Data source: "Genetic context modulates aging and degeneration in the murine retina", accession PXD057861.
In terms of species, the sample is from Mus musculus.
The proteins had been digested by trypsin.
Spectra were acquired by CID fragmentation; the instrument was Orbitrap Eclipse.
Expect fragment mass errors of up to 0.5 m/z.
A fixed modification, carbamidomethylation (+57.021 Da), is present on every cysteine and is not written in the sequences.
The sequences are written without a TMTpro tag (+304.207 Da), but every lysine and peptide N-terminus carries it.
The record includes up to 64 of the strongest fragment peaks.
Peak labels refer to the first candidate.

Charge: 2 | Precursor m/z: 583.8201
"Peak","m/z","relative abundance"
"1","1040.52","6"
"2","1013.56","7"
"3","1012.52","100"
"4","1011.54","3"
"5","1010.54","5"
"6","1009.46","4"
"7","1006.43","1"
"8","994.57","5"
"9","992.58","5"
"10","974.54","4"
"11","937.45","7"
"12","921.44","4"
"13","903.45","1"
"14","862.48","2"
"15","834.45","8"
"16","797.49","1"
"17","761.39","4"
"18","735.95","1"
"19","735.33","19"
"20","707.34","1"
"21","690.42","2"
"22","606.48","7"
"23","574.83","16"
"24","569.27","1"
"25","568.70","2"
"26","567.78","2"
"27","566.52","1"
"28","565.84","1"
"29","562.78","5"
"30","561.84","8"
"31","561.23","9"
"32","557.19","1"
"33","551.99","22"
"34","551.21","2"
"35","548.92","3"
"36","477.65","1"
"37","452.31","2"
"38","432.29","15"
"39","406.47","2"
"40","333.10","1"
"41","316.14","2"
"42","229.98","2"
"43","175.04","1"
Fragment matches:
- y4, 432.29
- y5 +E, 561.23
- y7 +AE, 761.39
- b3 +TAE, 606.48
- b4 +E, 735.33
- b5 +V, 834.45
- b6 +S, 921.44
- b7 +A, 992.58
- b6-H2O, 903.45
- b7-H2O, 974.54
- parent-H2O++, 574.83
Top hit: TAEEVSAR (99%)
Theoretical neutral mass: 1165.6264 Da; Precursor error: -0.6 ppm; Share of listed intensity explained: 31%; Organism: Mus musculus; Measured neutral mass: 1165.626 Da; Termini: one end was not made by the enzyme